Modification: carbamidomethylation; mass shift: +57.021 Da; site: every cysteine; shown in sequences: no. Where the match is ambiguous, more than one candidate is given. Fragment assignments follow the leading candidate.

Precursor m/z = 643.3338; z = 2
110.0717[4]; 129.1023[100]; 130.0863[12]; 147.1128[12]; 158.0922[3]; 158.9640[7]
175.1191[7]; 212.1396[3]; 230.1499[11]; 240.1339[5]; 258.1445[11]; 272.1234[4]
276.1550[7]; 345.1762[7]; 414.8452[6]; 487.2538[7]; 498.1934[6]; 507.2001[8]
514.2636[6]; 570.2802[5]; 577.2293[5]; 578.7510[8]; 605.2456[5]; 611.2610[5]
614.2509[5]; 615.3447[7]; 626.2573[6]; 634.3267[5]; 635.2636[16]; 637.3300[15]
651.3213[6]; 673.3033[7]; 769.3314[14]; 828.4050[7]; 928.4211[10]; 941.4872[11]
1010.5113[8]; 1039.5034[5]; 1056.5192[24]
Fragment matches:
  147.11 y1
  276.16 y2
  828.41 y7
  941.49 y8
  1056.52 y9
  230.15 b2
  345.18 b3
  769.33 b7
  1010.51 b9
  570.28 b10++
  129.10 y1-H2O
  130.09 y1-NH3
  258.14 y2-H2O
  212.14 b2-H2O
  634.33 parent-H2O++
Assignment: TKDLSSDIKEK with a sodium ion in place of a proton (+21.982 Da) (unlocalised) - highly likely
Precursor neutral mass: 1284.653 Da

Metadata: Organism(s): Rattus norvegicus. Recorded for this sample: method: nanoLC-MS/MS, data-dependent acquisition, label-free. Protease used: trypsin.